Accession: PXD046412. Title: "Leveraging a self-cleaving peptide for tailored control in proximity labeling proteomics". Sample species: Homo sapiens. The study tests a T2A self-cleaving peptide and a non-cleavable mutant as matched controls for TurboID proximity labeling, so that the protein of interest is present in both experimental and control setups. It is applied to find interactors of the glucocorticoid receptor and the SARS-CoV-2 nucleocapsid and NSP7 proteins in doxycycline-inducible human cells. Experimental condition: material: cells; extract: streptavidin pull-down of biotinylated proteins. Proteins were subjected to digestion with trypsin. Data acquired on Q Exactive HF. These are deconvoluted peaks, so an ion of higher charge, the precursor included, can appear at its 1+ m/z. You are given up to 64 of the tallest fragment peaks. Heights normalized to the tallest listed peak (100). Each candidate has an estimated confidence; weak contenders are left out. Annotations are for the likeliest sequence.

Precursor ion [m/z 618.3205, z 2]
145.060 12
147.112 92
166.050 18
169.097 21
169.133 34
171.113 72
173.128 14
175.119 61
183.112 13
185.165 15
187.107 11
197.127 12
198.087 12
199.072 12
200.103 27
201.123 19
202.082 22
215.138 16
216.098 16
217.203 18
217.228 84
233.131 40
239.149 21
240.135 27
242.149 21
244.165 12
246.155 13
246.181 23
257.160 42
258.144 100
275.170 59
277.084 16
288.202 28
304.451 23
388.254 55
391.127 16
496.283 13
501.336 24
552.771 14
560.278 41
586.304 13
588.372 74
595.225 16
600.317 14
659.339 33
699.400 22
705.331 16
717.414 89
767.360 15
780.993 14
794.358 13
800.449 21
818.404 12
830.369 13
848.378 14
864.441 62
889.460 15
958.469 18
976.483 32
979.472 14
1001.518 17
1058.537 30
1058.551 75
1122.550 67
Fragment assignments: 147.112 y1 | 275.170 y2 | 388.254 y3 | 501.336 y4 | 588.372 y5 | 717.414 y6 | 864.441 y7 | 1122.550 y10 | 171.113 b2 | 258.144 b3 | 848.378 b8 | 257.160 y2-H2O | 699.400 y6-H2O | 800.449 y7-CH4SO | 1001.518 y9-CH4SO | 1058.551 y10-CH4SO | 552.771 y10-H2O++ | 240.135 b3-H2O | 830.369 b8-H2O | 145.060 GS internal | 173.128 SL-CO internal | 183.112 SL-H2O internal | 201.123 SL internal | 202.082 SN internal | 242.149 LQ internal | 277.084 M[Oxidation]E internal | 391.127 NM[Oxidation]E internal
Rank 1: IGSNM[Oxidation]ESLLQK
Posterior probability: 0.99
Modified residues: oxidation on M5
Mass error: +3.0 ppm
Matched intensity: 56%
Cleavages seen: 10 of 10
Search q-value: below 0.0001
Organism: Homo sapiens
Residues whose order the peaks leave open: none